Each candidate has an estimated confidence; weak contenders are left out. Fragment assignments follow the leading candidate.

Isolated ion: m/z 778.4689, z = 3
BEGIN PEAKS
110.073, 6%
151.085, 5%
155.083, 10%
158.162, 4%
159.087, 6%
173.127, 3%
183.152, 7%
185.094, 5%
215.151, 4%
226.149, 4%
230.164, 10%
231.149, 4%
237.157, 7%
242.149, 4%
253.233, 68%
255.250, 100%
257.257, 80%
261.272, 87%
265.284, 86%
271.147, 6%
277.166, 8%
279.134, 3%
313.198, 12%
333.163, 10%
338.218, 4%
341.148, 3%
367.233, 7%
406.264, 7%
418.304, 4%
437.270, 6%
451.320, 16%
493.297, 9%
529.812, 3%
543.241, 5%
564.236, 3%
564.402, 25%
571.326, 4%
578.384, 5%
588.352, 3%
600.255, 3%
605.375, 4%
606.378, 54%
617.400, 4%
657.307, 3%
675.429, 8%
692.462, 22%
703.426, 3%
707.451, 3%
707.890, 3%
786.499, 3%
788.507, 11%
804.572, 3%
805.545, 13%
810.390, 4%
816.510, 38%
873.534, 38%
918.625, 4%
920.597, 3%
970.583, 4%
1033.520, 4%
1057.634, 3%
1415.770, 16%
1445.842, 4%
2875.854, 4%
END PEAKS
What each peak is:
y1 +K(+304.21): 451.320
y2 +I: 564.402
y3 +Q: 692.462
y4 +L: 805.545
y5 +L: 918.625
b1 +(+304.21)-T: 406.264
b2 +S: 493.297
b3 +L: 606.378
b4 +P: 703.426
b5 +L: 816.510
b6 +G: 873.534
b7 +P: 970.583
b8 +S: 1057.634
b11 +TQE: 1415.770
y3-NH3: 675.429
y3-NH3²⁺: 338.218
y4-NH3: 788.507
a3: 578.384
PSTQE internal: 543.241
Peptide: (+304.21)-TSLPLGPSTQELLQIK(+304.21)
Confidence: very strong, 99%
Other candidates: none close
Chemical formula: C93[13C]14H183N21[15N]4O31
Theoretical neutral mass: 2332.3863 Da
Error: -0.6 ppm
Backbone bonds with an ion: 13 of 15
Source protein: HAUS augmin-like complex subunit 5 isoform X2 (Haus5, A0A9J7GHF4)
Location: 542-557
Protein's organism: Cricetulus griseus
Observed mass: 2332.385 Da

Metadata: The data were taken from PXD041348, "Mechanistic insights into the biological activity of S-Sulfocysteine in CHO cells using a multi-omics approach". Organism(s): Cricetulus griseus. The sample: run type: fraction series; strain: CHO-K1 GS; material: cells; extract: tryptic peptides, high pH reversed-phase fraction; fraction: fraction 4. Enzymatic digestion was performed using trypsin. The instrument used was timsTOF Pro.